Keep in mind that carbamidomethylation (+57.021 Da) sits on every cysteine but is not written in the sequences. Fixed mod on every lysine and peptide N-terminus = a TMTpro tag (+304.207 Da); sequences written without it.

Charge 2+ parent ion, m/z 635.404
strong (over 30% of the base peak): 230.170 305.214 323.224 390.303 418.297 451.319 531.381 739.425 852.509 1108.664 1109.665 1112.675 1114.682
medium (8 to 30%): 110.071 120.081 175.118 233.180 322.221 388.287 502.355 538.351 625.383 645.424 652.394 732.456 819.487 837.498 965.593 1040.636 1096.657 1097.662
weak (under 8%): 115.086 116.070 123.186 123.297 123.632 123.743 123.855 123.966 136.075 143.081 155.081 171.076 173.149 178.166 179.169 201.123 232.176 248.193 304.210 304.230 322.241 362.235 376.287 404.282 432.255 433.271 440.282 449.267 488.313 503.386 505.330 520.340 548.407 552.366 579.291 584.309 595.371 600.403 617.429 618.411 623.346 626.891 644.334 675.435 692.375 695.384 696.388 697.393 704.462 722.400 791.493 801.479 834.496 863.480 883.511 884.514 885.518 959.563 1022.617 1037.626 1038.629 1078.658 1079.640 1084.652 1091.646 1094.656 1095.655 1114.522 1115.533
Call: ILSGGSK (very high)
Molecular formula: C44[13C]14H102N10[15N]4O16 | Bonds covered: 6 of 6 | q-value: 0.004 | Residues the ladder does not order: none
Marked peaks: tag ion 305.214 | a1 390.303 | b1 418.297 | y1 451.319 | a2 503.386 | y2-H2O 520.340 | b2 531.381 | y2 538.351 | y3 595.371 | b3-H2O 600.403 | b3 618.411 | parent-NH3++ 626.891 | y4 652.394 | b4 675.435 | a5 704.462 | y5-NH3 722.400 | b5 732.456 | y5 739.425 | a6 791.493 | b6-H2O 801.479 | b6 819.487 | y6-H2O 834.496 | y6 852.509

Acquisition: The biological source of the sample is Homo sapiens. Digested with trypsin. The fragmentation method was HCD, and the measurements were made on Orbitrap Exploris 480.